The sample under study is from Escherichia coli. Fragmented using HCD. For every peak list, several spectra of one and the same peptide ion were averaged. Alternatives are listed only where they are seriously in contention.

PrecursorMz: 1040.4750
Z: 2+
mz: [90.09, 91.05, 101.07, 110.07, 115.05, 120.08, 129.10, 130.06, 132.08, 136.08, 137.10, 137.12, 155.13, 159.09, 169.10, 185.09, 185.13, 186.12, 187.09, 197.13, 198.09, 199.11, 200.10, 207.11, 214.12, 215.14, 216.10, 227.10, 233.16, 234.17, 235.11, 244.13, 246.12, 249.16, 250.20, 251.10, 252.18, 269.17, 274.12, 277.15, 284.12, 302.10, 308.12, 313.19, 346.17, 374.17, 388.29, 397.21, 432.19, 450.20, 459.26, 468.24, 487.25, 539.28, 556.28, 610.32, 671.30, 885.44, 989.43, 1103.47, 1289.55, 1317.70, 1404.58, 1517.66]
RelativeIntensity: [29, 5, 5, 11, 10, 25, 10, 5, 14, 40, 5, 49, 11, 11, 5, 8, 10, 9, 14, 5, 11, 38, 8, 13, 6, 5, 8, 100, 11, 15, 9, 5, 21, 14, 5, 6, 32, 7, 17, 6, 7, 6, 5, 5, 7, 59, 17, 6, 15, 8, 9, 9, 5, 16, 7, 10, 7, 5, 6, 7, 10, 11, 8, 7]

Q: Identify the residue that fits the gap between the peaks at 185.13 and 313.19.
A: With a residue mass of 128.06, glutamine (Q) matches the gap of 128.06.

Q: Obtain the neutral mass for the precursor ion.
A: 2078.935 Da, obtained as 2 × (m/z − 1.00728).

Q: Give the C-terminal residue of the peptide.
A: R, that is, arginine.

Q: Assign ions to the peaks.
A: 185.13 (y1); 313.19 (y2); 989.43 (y8); 1103.47 (y9); 1289.55 (y10); 1404.58 (y11); 1517.66 (y12); 235.11 (b2); 450.20 (b4); 432.19 (b4-H2O); 207.11 (a2); 101.07 (imm Q); 120.08 (imm F); 159.09 (imm W)

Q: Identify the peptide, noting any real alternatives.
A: SFNTIIDWNSC[Carbamidomethyl]TAEQQR[Label:13C(6)15N(4)]
Chance of being right: 99%
Next best: none

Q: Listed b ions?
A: b2 and b4.

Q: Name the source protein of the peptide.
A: Histidinol dehydrogenase (hisD, P06988), residues 2 to 18.

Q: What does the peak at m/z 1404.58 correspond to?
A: m/z: 1404.58 | Ion: y11 | Description: the last 11 residues (DWNSCTAEQQR), charge 1+

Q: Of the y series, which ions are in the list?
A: y1, y2, y8, y9, y10, y11 and y12.